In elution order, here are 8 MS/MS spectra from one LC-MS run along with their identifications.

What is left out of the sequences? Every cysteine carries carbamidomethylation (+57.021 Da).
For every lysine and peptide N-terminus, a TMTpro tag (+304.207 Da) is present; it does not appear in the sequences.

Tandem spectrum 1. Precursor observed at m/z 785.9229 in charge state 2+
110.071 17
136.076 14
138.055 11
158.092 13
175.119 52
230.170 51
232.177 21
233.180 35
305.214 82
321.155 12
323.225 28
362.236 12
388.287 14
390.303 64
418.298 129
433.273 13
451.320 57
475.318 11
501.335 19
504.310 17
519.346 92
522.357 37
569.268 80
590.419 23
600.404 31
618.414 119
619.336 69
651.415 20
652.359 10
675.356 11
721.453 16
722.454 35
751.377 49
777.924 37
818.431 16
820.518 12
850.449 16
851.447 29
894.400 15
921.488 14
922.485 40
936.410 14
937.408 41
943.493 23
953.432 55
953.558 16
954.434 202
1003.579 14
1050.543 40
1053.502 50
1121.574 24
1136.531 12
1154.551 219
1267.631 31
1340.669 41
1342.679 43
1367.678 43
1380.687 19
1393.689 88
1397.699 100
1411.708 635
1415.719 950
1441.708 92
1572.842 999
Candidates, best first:
1. ITVPASEGSSYR [0.90]
Calculated monoisotopic mass: 1569.8323 Da; Bonds covered: 5 of 11; Neutral mass: 1569.831 Da
Fragment matches: Y immonium at 136.076, y1-NH3 at 158.092, y1 at 175.119, intact tag at 305.214, y2-NH3 at 321.155, a1 at 390.303, b1 at 418.298, b2-H2O at 501.335, b2 at 519.346, y5 at 569.268, a3 at 590.419, b3-H2O at 600.404, b3 at 618.414, y9-NH3 at 936.410, y9 at 953.432, y11-NH3 at 1136.531
Another precursor seems to contribute: GAADMVAQAK (2+), giving b2 at 433.273, y1 at 451.320, b3 at 504.310, y2 at 522.357, b4 at 619.336, y4 at 721.453, y5 at 820.518

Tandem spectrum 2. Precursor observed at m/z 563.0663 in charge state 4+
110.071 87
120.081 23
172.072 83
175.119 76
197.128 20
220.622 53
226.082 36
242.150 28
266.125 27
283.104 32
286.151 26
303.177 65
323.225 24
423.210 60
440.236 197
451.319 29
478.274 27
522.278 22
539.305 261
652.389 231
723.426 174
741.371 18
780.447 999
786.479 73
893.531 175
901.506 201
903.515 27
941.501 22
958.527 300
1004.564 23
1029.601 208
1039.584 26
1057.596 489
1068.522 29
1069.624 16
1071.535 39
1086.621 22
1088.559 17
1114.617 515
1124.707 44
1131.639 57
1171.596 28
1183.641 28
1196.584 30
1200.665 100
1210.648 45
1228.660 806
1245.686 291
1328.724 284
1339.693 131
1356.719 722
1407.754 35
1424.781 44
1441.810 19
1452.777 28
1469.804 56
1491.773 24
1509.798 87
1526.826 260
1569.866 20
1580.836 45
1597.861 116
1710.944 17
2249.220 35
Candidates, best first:
1. RPLDDGVGNQLGALVHQR [0.99]
Calculated monoisotopic mass: 2248.2361 Da; Bonds covered: 14 of 17; Neutral mass: 2248.236 Da
Fragment matches: H immonium at 110.071, int GN at 172.072, y1 at 175.119, y3++ at 220.622, int QL at 242.150, int HQ at 266.125, y2-NH3 at 286.151, y2 at 303.177, y3-NH3 at 423.210, y3 at 440.236, int LVHQ at 478.274, y4-NH3 at 522.278, y4 at 539.305, y5 at 652.389, y6 at 723.426, y7 at 780.447, b4 at 786.479, y8 at 893.531, b5 at 901.506, b6-NH3 at 941.501, b6 at 958.527, y9-NH3 at 1004.564, a7 at 1029.601, b7-H2O at 1039.584, b7 at 1057.596, a8 at 1086.621, b8 at 1114.617, a9 at 1200.665, b9-H2O at 1210.648, b9 at 1228.660, a10 at 1328.724, b10-NH3 at 1339.693, b10 at 1356.719, a11 at 1441.810, b11-NH3 at 1452.777, b11 at 1469.804, b12-NH3 at 1509.798, b12 at 1526.826, a13 at 1569.866, b13-NH3 at 1580.836, b13 at 1597.861, b14 at 1710.944

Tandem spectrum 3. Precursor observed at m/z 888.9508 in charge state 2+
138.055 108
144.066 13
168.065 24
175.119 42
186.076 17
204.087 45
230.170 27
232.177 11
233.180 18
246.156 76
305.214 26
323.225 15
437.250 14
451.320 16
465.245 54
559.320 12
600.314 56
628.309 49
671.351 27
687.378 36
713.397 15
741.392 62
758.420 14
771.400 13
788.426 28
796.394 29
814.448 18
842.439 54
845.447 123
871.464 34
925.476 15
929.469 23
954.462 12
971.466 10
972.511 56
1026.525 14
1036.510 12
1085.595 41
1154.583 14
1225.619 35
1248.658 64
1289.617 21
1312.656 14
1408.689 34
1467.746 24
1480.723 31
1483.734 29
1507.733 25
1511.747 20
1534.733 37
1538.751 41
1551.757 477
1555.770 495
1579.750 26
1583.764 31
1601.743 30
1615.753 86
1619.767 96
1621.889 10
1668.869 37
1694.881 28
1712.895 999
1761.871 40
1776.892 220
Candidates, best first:
1. CYLTM[Oxidation]TQALEAR [0.90]
Calculated monoisotopic mass: 1775.8871 Da; Bonds covered: 10 of 11; Neutral mass: 1775.887 Da
Fragment matches: y1 at 175.119, y2 at 246.156, intact tag at 305.214, a1 at 437.250, b1 at 465.245, y5 at 559.320, a2 at 600.314, b2 at 628.309, y6 at 687.378, a3 at 713.397, b3 at 741.392, y7-NH3 at 771.400, y7 at 788.426, a4 at 814.448, b4 at 842.439, y8-CH4SO at 871.464, b5-CH4SO at 925.476, b5-H2O at 971.466, y9-CH4SO at 972.511, b6-CH4SO at 1026.525, y9 at 1036.510, y10-CH4SO at 1085.595, b7-CH4SO at 1154.583, b8-CH4SO at 1225.619, y11-CH4SO at 1248.658, b8 at 1289.617, y11 at 1312.656, b10-CH4SO at 1467.746, parent at 1776.892

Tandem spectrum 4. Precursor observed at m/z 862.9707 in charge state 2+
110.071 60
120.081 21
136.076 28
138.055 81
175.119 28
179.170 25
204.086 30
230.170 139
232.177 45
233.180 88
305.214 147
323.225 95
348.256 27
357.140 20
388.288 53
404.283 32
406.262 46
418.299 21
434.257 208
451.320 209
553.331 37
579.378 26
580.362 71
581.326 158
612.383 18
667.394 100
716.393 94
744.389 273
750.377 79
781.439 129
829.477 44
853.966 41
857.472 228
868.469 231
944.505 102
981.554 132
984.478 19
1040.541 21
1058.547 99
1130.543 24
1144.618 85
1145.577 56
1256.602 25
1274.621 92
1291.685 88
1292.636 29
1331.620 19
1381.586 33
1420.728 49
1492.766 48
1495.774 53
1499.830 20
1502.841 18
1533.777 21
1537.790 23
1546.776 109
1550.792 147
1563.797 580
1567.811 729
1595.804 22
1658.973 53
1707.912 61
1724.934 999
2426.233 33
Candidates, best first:
1. EFYLSNSEK [0.99]
Calculated monoisotopic mass: 1723.9278 Da; Bonds covered: 8 of 8; Neutral mass: 1723.927 Da
Fragment matches: F immonium at 120.081, Y immonium at 136.076, intact tag at 305.214, a1 at 406.262, b1 at 434.257, y1 at 451.320, a2 at 553.331, y2 at 580.362, b2 at 581.326, y3 at 667.394, a3 at 716.393, b3 at 744.389, y4 at 781.439, a4 at 829.477, parent-H2O++ at 853.966, b4 at 857.472, y5 at 868.469, b5 at 944.505, y6 at 981.554, b6-H2O at 1040.541, b6 at 1058.547, y7 at 1144.618, b7 at 1145.577, b8-H2O at 1256.602, b8 at 1274.621, y8 at 1291.685, parent at 1724.934

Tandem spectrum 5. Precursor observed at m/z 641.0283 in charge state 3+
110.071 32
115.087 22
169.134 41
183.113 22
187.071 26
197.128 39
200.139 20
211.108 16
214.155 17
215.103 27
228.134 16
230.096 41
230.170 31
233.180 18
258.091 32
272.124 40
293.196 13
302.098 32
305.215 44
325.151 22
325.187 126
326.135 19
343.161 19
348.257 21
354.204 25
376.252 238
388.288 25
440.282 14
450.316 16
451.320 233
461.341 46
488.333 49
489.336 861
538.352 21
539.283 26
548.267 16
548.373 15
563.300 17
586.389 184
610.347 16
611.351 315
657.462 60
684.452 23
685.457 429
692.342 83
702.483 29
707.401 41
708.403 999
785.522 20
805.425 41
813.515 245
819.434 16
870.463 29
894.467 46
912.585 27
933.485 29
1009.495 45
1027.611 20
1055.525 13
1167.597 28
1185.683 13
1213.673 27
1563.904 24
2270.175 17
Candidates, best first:
1. AIPVQVDGEPCK [0.99]
Calculated monoisotopic mass: 1920.0636 Da; Bonds covered: 10 of 11; Neutral mass: 1920.063 Da
Fragment matches: int PV-CO at 169.134, int GE at 187.071, int PV at 197.128, int VQ-CO at 200.139, int VD at 215.103, int VQ at 228.134, int PC-CO at 230.096, int PC at 258.091, int VDG at 272.124, int DGE at 302.098, intact tag at 305.215, int PVQ at 325.187, int QVD at 343.161, a1 at 348.257, b1 at 376.252, y1 at 451.320, a2 at 461.341, b2 at 489.336, int PVQVD at 539.283, b3 at 586.389, y2 at 611.351, a4 at 657.462, b4 at 685.457, y3 at 708.403, a5 at 785.522, b5 at 813.515, y4-H2O at 819.434, y5 at 894.467, b6 at 912.585, y6 at 1009.495, b7 at 1027.611, a9 at 1185.683, b9 at 1213.673

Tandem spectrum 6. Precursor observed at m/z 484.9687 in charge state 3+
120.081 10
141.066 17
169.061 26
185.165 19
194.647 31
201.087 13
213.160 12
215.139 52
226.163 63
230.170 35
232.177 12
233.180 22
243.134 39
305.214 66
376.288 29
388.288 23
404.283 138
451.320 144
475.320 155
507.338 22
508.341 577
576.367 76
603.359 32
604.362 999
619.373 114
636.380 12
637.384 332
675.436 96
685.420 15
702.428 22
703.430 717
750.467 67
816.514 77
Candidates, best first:
1. VAEVLEGK [0.99]
Calculated monoisotopic mass: 1451.8845 Da; Bonds covered: 7 of 7; Neutral mass: 1451.884 Da
Fragment matches: int VL-CO at 185.165, int AE at 201.087, int VL at 213.160, int LE-CO at 215.139, y1++ at 226.163, int LE at 243.134, intact tag at 305.214, a1 at 376.288, b1 at 404.283, y1 at 451.320, b2 at 475.320, y2 at 508.341, a3 at 576.367, b3 at 604.362, y3-H2O at 619.373, y3 at 637.384, a4 at 675.436, b4-H2O at 685.420, b4 at 703.430, y4 at 750.467, b5 at 816.514

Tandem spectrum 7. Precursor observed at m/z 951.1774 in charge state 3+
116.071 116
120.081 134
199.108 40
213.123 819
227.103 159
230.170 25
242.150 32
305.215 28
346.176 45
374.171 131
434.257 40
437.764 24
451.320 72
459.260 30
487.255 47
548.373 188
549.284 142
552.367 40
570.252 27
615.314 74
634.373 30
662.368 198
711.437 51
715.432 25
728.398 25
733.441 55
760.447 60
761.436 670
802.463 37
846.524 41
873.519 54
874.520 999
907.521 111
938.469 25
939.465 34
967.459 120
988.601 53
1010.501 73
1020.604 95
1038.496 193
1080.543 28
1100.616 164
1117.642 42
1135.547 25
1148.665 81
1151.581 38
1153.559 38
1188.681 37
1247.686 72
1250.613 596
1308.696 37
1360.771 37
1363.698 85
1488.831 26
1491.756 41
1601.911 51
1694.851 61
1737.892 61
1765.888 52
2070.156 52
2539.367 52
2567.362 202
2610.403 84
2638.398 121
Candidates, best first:
1. EDLVLPEFLQLPSQRPGSQEAPP [0.99]
Calculated monoisotopic mass: 2850.5088 Da; Bonds covered: 15 of 22; Neutral mass: 2850.510 Da
Fragment matches: y1 at 116.071, F immonium at 120.081, int PE-CO at 199.108, y2 at 213.123, int PE at 227.103, int LQ at 242.150, intact tag at 305.215, int PEF at 374.171, b1 at 434.257, int LPEF at 487.255, b2 at 549.284, int PGSQEA at 570.252, int PEFLQ at 615.314, a3 at 634.373, b3 at 662.368, int PEFLQL at 728.398, a4 at 733.441, b4 at 761.436, a5 at 846.524, b5 at 874.520, y9 at 938.469, b7 at 1100.616, y11-H2O at 1135.547, y11 at 1153.559, b8 at 1247.686, y12 at 1250.613, b9 at 1360.771, y13 at 1363.698, b10 at 1488.831, y14 at 1491.756, b11 at 1601.911, b15 at 2070.156

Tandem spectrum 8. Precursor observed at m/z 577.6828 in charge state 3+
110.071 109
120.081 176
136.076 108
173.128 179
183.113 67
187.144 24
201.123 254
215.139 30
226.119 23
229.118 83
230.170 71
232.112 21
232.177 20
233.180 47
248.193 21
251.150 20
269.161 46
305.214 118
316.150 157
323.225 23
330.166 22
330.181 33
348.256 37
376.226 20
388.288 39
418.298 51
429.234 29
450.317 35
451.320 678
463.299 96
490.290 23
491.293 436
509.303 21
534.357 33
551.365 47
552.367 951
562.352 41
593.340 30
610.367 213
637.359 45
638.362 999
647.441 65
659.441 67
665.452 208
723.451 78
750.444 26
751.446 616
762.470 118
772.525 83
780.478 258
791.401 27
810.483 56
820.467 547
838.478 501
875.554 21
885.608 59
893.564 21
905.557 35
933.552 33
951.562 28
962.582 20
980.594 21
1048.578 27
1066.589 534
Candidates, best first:
1. WFLSLDLTK [0.99]
Calculated monoisotopic mass: 1730.0264 Da; Bonds covered: 8 of 8; Neutral mass: 1730.027 Da
Fragment matches: F immonium at 120.081, int LS-CO at 173.128, int LS-H2O at 183.113, int LT-CO at 187.144, int LS at 201.123, int LT at 215.139, int LD at 229.118, intact tag at 305.214, int SLD at 316.150, int DLT at 330.166, int LSLD at 429.234, y1 at 451.320, a1 at 463.299, b1 at 491.293, y2-H2O at 534.357, y2 at 552.367, a2 at 610.367, b2 at 638.362, y3-H2O at 647.441, y3 at 665.452, a3 at 723.451, b3 at 751.446, y4-H2O at 762.470, y4 at 780.478, a4 at 810.483, b4-H2O at 820.467, b4 at 838.478, y5-H2O at 875.554, y5 at 893.564, b5-H2O at 933.552, b5 at 951.562, y6-H2O at 962.582, y6 at 980.594, b6-H2O at 1048.578, b6 at 1066.589

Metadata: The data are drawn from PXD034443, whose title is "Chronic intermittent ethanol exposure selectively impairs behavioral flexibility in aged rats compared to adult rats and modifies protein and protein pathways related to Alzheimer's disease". The specimen is from Rattus norvegicus. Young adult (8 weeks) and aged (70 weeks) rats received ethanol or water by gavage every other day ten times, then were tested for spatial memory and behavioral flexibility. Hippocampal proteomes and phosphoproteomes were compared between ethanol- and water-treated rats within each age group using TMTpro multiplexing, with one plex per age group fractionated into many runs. The proteins underwent trypsin digestion. What were the spectra measured on? Q Exactive HF.